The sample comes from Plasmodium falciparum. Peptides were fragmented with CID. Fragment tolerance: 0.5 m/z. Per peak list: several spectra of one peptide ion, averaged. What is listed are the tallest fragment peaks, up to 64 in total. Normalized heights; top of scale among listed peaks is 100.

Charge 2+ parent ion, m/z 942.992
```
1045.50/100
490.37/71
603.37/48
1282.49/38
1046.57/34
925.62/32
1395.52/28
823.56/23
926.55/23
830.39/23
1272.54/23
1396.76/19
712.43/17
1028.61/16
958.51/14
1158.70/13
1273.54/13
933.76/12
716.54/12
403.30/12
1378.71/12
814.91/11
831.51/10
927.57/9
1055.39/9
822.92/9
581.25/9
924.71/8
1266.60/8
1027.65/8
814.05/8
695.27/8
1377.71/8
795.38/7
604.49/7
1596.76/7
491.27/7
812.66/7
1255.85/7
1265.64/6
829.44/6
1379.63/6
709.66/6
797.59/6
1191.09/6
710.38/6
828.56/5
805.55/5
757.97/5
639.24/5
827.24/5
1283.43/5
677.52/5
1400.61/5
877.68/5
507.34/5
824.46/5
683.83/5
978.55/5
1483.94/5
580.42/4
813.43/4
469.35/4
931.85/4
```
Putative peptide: LEELQNISQNILSNNR - confident, 99%
Modified residues: none; Chemical formula: C78H133N25O29; Calculated mass: 1883.9701 Da; Matched intensity: 68%; Stretches of unproven order: L1-L4, N15-R16
Identified fragments:
y9	1045.50
y4	490.37
y5	603.37
b11	1282.49
y9+i	1046.57
b12	1395.52
b7-NH3	823.56
y7	830.39
y11	1272.54
y9-NH3	1028.61
y8	958.51
y10	1158.70
y11+i	1273.54
prec-H2O^2	933.76
y6	716.54
y3	403.30
b12-NH3	1378.71
y7+i	831.51
b9	1055.39
y9-H2O or a9	1027.65
b12-H2O	1377.71
y5+i	604.49
b14	1596.76
y4+i	491.27
b11-NH3	1265.64
b12-NH3+i	1379.63
b6-NH3	710.38
b11+i	1283.43
y12	1400.61
b7-NH3+i	824.46